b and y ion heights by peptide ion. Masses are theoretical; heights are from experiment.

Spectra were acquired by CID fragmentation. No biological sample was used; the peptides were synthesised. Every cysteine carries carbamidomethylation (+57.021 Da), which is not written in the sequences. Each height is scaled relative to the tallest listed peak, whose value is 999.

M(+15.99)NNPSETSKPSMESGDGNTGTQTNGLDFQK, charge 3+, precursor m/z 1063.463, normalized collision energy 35
376.129 90 b3+
411.211 10 y7++
422.240 80 y3+
537.267 120 y4+
551.745 50 b10++
560.213 30 b5+
576.288 10 y10++
604.799 30 y11++
650.351 90 y5+
655.323 30 y12++
660.782 50 b12++
689.256 130 b6+
707.372 210 y6+
712.344 30 y13++
725.303 80 b13++
740.855 30 y14++
768.819 40 b14++
790.304 30 b7+
797.330 40 b15++
798.368 70 y15++
821.415 160 y7+
826.879 80 y16++
854.843 150 b16++
870.395 80 y17++
877.336 70 b8+
883.354 20 b17++
922.463 240 y8+
934.917 110 y18++
940.375 120 b18++
990.899 240 b19++
1000.437 80 y19++
1005.431 320 b9+
1019.410 210 b20++
1043.953 50 y20++
1050.521 120 y9+
1092.479 549 y21++
1102.483 30 b10+
1133.963 120 b22++
1151.569 100 y10+
1156.527 150 y22++
1184.487 40 b23++
1189.515 20 b11+
1200.043 90 y23++
1208.591 350 y11+
1241.508 190 b24++
1250.566 250 y24++
1309.638 210 y12+
1315.088 70 y25++
1320.556 70 b12+
1326.561 50 b26++
1358.604 100 y26++
1384.074 80 b27++
1407.130 999 y27++
1423.681 30 y13+
1449.599 80 b13+
1464.152 170 y28++
1480.703 250 y14+
1521.173 20 y29++
1521.638 80 b29++
1536.630 40 b14+
1593.652 30 b15+
1595.730 30 y15+
1652.751 40 y16+
1708.679 30 b16+
1739.783 20 y17+
1868.826 10 y18+
1879.743 20 b18+

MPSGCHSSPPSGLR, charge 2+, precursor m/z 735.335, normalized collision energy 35
316.133 19 b3+
345.224 55 y3+
432.257 37 y4+
469.246 130 y9++
471.184 19 b9++
529.309 204 y5+
533.185 74 b5+
549.261 55 y10++
563.226 37 b11++
577.772 333 y11++
621.288 629 y12++
626.362 999 y6+
648.279 19 b13++
670.244 925 b6+
713.394 481 y7+
757.276 130 b7+
800.426 462 y8+
844.308 351 b8+
937.485 351 y9+
941.360 55 b9+
1038.413 55 b10+
1097.516 55 y10+
1125.445 19 b11+
1154.537 148 y11+
1241.569 130 y12+
1295.551 74 b13+
1338.622 37 y13+

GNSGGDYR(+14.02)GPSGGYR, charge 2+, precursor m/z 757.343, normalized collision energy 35
452.225 20 y4+
513.759 999 y9++
599.784 10 y11++
628.294 10 y12++
636.310 40 y6+
671.810 30 y13++
693.331 210 y7+
821.354 20 b8+
878.375 10 b9+
1339.566 30 b14+

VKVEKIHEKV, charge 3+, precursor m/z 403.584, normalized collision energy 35
228.171 80 b2+
228.644 20 b4++
246.181 10 y2+
256.645 30 y4++
292.692 10 b5++
313.187 30 y5++
327.239 30 b3+
375.224 30 y3+
377.235 60 y6++
441.756 130 y7++
482.285 50 b8++
491.290 999 y8++
512.283 30 y4+
546.332 160 b9++
555.338 589 y9++
584.377 10 b5+

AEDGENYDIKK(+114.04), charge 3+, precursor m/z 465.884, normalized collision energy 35
201.087 150 b2+
251.671 30 y3++
309.184 30 y4++
316.114 30 b3+
373.135 20 b4+
389.251 160 y2+
447.738 90 y6++
502.178 210 b5+
512.259 10 y7++
540.770 90 y8++
568.249 30 b10++
598.283 999 y9++
616.221 120 b6+
617.362 250 y4+
662.804 80 y10++
779.284 20 b7+
780.425 30 y5+
894.311 60 b8+

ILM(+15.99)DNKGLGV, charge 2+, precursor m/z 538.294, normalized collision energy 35
175.108 190 y2+
227.175 240 b2+
288.192 20 y3+
345.213 30 y4+
374.211 120 b3+
394.702 20 b7++
425.210 420 y8++
451.244 40 b8++
473.308 40 y5+
479.755 110 b9++
481.752 480 y9++
489.238 90 b4+
587.351 110 y6+
603.281 40 b5+
702.378 380 y7+
731.376 30 b6+
788.397 70 b7+
849.413 999 y8+
901.481 549 b8+
958.503 80 b9+
962.498 40 y9+

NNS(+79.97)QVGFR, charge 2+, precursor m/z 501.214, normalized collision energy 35
175.119 130 y1+
229.093 130 b2+
322.187 150 y2+
379.209 999 y3+
387.171 30 y6++
396.091 60 b3+
444.192 769 y7++
478.277 330 y4+
524.150 50 b4+
606.336 270 y5+
623.219 210 b5+
773.334 220 y6+
827.308 30 b7+

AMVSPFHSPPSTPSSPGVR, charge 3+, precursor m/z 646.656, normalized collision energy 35
203.085 48 b2+
302.153 48 b3+
350.193 404 y7++
389.185 48 b4+
400.717 71 y8++
428.262 48 y4+
477.729 24 b9++
515.294 48 y5+
526.255 71 b10++
541.285 71 y11++
569.771 95 b11++
584.801 24 y12++
602.326 214 y6+
620.295 999 b12++
699.378 951 y7+
775.392 214 y15++
800.426 71 y8+
818.908 452 y16++
857.397 48 b8+
868.442 642 y17++
1239.583 143 b12+

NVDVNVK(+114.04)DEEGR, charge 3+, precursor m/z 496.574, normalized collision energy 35
214.119 110 b2+
232.140 20 y2+
329.146 20 b3+
361.183 20 y3+
424.199 50 y6++
428.214 40 b4+
442.235 30 b7++
473.733 60 y7++
490.226 100 y4+
530.755 70 y8++
564.270 10 b9++
580.289 80 y9++
605.253 90 y5+
628.791 60 b10++
637.802 999 y10++
641.325 20 b6+
657.302 10 b11++
687.336 60 y11++
847.390 10 y6+

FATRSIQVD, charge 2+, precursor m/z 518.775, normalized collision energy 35
219.113 40 b2+
233.113 190 y2+
361.172 60 y3+
402.722 230 b7++
445.241 20 y8++
452.256 999 b8++
474.256 70 y4+
476.262 60 b4+
561.288 20 y5+
563.294 30 b5+
676.378 200 b6+
717.389 10 y6+
804.436 619 b7+
818.437 100 y7+
889.474 30 y8+
903.505 20 b8+

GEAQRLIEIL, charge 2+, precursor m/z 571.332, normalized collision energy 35
245.186 110 y2+
374.229 100 y3+
449.243 270 b8++
478.300 40 y8++
487.313 40 y4+
505.785 999 b9++
542.268 20 b5+
542.822 160 y9++
655.352 50 b6+
768.436 310 b7+
897.479 330 b8+
955.594 10 y8+
1010.563 50 b9+

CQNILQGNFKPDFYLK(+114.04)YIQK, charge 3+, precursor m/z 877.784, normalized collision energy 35
275.171 30 y2+
276.163 20 y4++
289.096 110 b2+
388.255 50 y3+
403.139 170 b3+
453.774 20 y6++
516.224 280 b4+
535.306 20 y7++
551.319 160 y4+
602.301 30 b10++
608.840 50 y8++
629.308 180 b5+
650.827 30 b11++
666.353 40 y9++
708.340 50 b12++
714.880 250 y10++
757.366 160 b6+
778.927 250 y11++
781.875 60 b13++
793.457 180 y5+
814.388 80 b7+
852.461 120 y12++
863.406 50 b14++
906.541 170 y6+
909.483 130 y13++
919.948 30 b15++
928.431 30 b8+
937.994 999 y14++
1002.023 460 y15++
1041.017 70 b16++
1058.565 699 y16++
1069.604 100 y7+
1075.499 130 b9+
1115.107 300 y17++
1122.549 80 b17++
1172.128 360 y18++
1179.091 30 b18++
1203.594 90 b10+
1216.672 90 y8+
1236.158 40 y19++
1243.120 130 b19++
1331.699 30 y9+
1428.752 280 y10+
1556.847 20 y11+

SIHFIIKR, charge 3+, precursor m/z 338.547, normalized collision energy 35
175.119 40 y1+
201.123 60 b2+
208.653 10 y3++
265.195 10 y4++
303.214 40 y2+
407.258 999 y6++
416.298 60 y3+
463.800 30 y7++
529.382 40 y4+
598.335 10 b5+
676.450 30 y5+